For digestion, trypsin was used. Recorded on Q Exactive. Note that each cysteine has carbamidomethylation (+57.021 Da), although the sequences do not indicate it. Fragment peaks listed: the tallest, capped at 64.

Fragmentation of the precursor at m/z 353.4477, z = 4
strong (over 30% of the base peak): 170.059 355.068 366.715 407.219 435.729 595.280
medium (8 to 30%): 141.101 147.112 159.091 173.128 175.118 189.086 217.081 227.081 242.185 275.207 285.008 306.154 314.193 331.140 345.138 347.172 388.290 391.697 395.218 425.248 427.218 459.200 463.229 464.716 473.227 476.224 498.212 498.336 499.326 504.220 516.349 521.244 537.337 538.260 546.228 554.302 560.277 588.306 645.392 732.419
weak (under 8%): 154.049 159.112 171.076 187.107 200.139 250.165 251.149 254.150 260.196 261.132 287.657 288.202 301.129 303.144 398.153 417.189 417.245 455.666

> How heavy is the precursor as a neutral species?
Neutral mass = 4 × (m/z − 1.00728) = 1409.762 Da.

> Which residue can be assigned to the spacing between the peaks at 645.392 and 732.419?
The peaks are 87.027 apart, matching serine (S) with residue mass 87.032.

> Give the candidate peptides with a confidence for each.
NIHQSVSEQIKK 99%

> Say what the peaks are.
147.112 y1, 275.207 y2, 388.290 y3, 516.349 y4, 645.392 y5, 732.419 y6, 366.715 y6^2+, 395.218 y10^3+, 498.336 y4-H2O, 499.326 y4-NH3, 250.165 y4-NH3^2+, 314.193 y5-H2O^2+, 476.224 b4-NH3, 560.277 b10-NH3^2+, 200.139 a2, 345.138 internal SEQ

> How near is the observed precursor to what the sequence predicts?
Using the theoretical m/z of 353.4479, one obtains an error of -0.7 ppm.